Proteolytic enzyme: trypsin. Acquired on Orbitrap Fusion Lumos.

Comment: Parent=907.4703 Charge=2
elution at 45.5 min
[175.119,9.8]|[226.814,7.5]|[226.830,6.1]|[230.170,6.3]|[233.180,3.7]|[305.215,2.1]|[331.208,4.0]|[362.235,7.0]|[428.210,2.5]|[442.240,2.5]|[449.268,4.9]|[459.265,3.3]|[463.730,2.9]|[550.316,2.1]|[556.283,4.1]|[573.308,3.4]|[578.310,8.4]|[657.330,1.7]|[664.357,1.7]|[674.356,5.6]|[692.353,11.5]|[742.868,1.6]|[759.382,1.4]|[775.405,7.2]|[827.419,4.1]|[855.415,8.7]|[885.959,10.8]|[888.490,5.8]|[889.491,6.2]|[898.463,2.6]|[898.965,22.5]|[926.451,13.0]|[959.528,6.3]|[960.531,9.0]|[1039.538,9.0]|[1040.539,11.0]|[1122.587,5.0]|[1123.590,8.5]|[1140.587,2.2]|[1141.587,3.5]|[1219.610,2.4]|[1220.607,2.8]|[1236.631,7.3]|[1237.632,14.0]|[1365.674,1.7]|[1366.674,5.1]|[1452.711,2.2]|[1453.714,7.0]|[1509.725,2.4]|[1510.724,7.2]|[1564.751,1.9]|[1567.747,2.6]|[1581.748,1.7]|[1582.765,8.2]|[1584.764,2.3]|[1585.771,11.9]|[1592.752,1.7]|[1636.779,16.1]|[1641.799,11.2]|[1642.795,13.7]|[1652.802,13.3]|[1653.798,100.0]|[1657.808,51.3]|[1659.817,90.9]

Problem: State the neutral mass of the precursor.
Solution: 1812.926 Da, from (m/z − 1.00728) × 2.

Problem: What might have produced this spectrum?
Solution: [TMTpro]-GSENYALTTNQGVR
Estimated probability: 99%

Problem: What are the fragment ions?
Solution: y1 at 175.119, y3 at 331.208, y4 at 459.265, y5 at 573.308, y6 at 674.356, y7 at 775.405, y8 at 888.490, y9 at 959.528, y10 at 1122.587, y11 at 1236.631, y12 at 1365.674, y13 at 1452.711, b1 at 362.235, b2 at 449.268, b3 at 578.310, b4 at 692.353, b5 at 855.415, b6 at 926.451, b7 at 1039.538, b8 at 1140.587, y4-17 at 442.240, y5-17 at 556.283, y6-17 at 657.330, y11-17 at 1219.610, a3 at 550.316, a4 at 664.357, a5 at 827.419, p-18^2+ at 898.463, p-17^2+ at 898.965, whole tag at 305.215, y8 13C at 889.491, b7 13C at 1040.539, y11-17 13C at 1220.607

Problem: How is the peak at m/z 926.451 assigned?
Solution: The peak at m/z 926.451 is b6: the first 6 residues (GSENYA), charge 1+.